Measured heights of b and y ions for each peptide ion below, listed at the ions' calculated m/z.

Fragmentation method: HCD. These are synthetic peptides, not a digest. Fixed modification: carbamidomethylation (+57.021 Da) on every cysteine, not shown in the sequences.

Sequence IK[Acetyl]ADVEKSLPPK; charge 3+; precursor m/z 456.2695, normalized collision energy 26
147.1128 18 y1
171.1128 13 y3(2+)
244.1656 20 y2
271.1708 1 y5(2+)
284.1969 34 b2
335.2183 10 y6(2+)
341.2183 73 y3
355.2340 6 b3
399.7396 46 y7(2+)
413.7371 2 b7(2+)
449.2738 29 y8(2+)
454.3024 8 y4
457.2531 9 b8(2+)
470.2609 16 b4
506.7873 7 y9(2+)
513.7951 24 b9(2+)
541.3344 30 y5
542.3058 92 y10(2+)
562.3215 5 b10(2+)
569.3293 11 b5
610.8479 2 b11(2+)
627.3586 100 y11(2+)
669.4294 15 y6
698.3719 10 b6
798.4720 83 y7
826.4669 1 b7
897.5404 4 y8
913.4989 10 b8
1012.5673 6 y9
1026.5830 4 b9

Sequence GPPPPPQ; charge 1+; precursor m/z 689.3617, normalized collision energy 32
155.0815 21 b2
244.1292 18 y2
252.1343 21 b3
341.1819 56 y3
349.1870 30 b4
438.2347 60 y4
446.2398 11 b5
535.2875 100 y5

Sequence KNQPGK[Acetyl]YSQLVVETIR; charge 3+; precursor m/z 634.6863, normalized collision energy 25
175.1190 4 y1
288.2030 1 y2
309.1845 2 y5(2+)
348.1954 10 b6(2+)
358.7187 5 y6(2+)
371.2037 22 b3
389.2507 11 y3
415.2607 2 y7(2+)
429.7271 7 b7(2+)
473.2431 9 b8(2+)
479.2900 3 y8(2+)
518.2933 33 y4
522.8060 1 y9(2+)
525.2780 1 b5
537.2723 20 b9(2+)
593.8144 58 b10(2+)
604.3377 2 y10(2+)
617.3617 100 y5
643.3486 27 b11(2+)
692.8828 10 b12(2+)
695.3835 22 b6
716.4301 83 y6
757.4041 2 b13(2+)
766.4276 34 y13(2+)
829.5142 46 y7
858.4468 17 b7
945.4789 8 b8
957.5728 15 y8
1044.6047 10 y9
1073.5375 17 b9
1186.6215 11 b10
1207.6681 7 y10
1285.6899 2 b11

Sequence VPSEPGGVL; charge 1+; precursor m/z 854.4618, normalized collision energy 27
197.1284 3 b2
413.2031 15 b4
442.2660 100 y5
510.2558 2 b5
567.2773 4 b6
571.3086 4 y6
624.2988 12 b7
658.3406 2 y7
723.3672 32 b8
755.3934 17 y8

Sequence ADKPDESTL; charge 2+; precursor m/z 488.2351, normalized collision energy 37
132.1019 100 y1
187.0713 14 b2
233.1496 42 y2
264.1266 2 b5(2+)
315.1663 6 b3
328.6479 2 b6(2+)
412.2191 3 b4
527.2460 17 b5
656.2886 18 b6
661.3039 8 y6
743.3206 12 b7
789.3989 5 y7
844.3683 5 b8
904.4258 2 y8

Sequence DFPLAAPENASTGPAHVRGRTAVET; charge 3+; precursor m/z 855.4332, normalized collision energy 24
263.1026 5 b2
360.1554 9 b3
445.2462 2 y8(2+)
473.2395 6 b4
544.2766 12 b5
615.3137 14 b6
769.9053 2 y15(2+)
805.4239 2 y16(2+)
862.4454 2 y17(2+)
926.9667 1 y18(2+)
975.4930 100 y19(2+)
1011.0116 43 y20(2+)
1046.5302 33 y21(2+)
1103.0721 9 y22(2+)
1151.5985 11 y23(2+)

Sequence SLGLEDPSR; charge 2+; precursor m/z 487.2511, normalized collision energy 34
175.1190 8 y1
201.1234 27 b2
258.1448 22 b3
359.2037 100 y3
474.2307 14 y4
603.2733 27 y5
716.3574 9 y6
773.3788 92 y7

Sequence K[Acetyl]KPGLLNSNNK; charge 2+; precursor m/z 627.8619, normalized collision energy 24
147.1128 2 y1
299.2078 57 b2
462.2307 2 y4
478.7616 3 y9(2+)
542.8091 3 y10(2+)
576.2736 2 y5
679.4501 1 b6
689.3577 3 y6
859.4632 2 y8
956.5160 100 y9
994.5680 1 b9
1108.6110 1 b10

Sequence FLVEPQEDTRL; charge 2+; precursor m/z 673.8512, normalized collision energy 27
261.1598 55 b2
288.2030 1 y2
360.2282 21 b3
389.2507 9 y3
429.7194 39 y7(2+)
489.2708 14 b4
494.2407 3 y8(2+)
504.2776 4 y4
543.7749 3 y9(2+)
600.3170 1 y10(2+)
633.3203 4 y5
761.3788 3 y6
858.4316 100 y7
987.4742 34 y8
1086.5426 35 y9

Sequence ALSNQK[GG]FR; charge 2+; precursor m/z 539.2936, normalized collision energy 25
175.1190 11 y1
185.1284 31 b2
272.1605 9 b3
322.1874 19 y2
346.6956 2 y4(2+)
386.2034 3 b4
403.7170 9 y5(2+)
447.2330 78 y6(2+)
503.7751 20 y7(2+)
514.2620 5 b5
564.3253 23 y3
692.3839 19 y4
756.3999 5 b6
806.4268 25 y5
893.4588 100 y6
903.4683 5 b7
1006.5428 1 y7